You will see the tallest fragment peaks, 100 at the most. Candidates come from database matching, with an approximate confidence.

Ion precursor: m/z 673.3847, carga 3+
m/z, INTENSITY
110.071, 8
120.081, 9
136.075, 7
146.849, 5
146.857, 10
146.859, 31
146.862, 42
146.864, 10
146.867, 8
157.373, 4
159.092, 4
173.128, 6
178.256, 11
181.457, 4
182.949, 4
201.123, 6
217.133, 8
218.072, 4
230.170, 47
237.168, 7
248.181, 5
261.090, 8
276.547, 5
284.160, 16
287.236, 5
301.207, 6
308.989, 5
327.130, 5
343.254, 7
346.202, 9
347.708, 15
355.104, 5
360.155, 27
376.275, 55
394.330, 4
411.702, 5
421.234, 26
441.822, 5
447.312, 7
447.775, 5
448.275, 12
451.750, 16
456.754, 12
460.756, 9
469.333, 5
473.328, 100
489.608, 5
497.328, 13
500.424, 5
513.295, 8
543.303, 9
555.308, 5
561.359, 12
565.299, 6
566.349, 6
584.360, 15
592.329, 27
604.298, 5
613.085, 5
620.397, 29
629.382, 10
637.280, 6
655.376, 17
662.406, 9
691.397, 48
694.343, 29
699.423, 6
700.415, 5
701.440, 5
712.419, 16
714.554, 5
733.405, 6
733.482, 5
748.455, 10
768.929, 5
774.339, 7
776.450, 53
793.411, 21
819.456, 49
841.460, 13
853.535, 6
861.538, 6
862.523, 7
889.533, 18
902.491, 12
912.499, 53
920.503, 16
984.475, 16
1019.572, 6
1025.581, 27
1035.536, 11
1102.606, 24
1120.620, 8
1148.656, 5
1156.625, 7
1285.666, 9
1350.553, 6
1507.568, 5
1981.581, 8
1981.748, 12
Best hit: (+229.16)-GPLSQEALMELFPK(+229.16) (very high)
Modified residues: a TMT 6/10/11-plex tag on the N-terminus and a TMT 6/10/11-plex tag on K14
Theoretical neutral mass: 2017.1324 Da
Precursor error: -0.1 ppm
Explained intensity: 31%
Bond coverage: 11 of 13
Protein: Small subunit processome component 20 homolog (UTP20, O75691)
Protein's organism: Homo sapiens
Precursor neutral mass: 2017.132 Da
Stretches of unproven order: G1-L3
Fragment matches: imm. F 120.081, tag ion 230.170, y2(2+) 237.168, y1 376.275, a3 469.333, y2 473.328, b3 497.328, b4-18 566.349, b4 584.360, y3 620.397, b5 712.419, y4 733.482, b6 841.460, y5 862.523, b7 912.499, b8 1025.581, b9 1156.625, b10 1285.666

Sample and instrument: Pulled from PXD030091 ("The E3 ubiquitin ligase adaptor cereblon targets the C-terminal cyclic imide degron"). Organisms in this study: Homo sapiens and Bos taurus. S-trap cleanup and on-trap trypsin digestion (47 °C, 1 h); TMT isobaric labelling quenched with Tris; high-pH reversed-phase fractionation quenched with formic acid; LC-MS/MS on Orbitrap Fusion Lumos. Experimental condition: strain: MM.1S; material: cells. Protease: trypsin. Acquired on Orbitrap Fusion Lumos with HCD.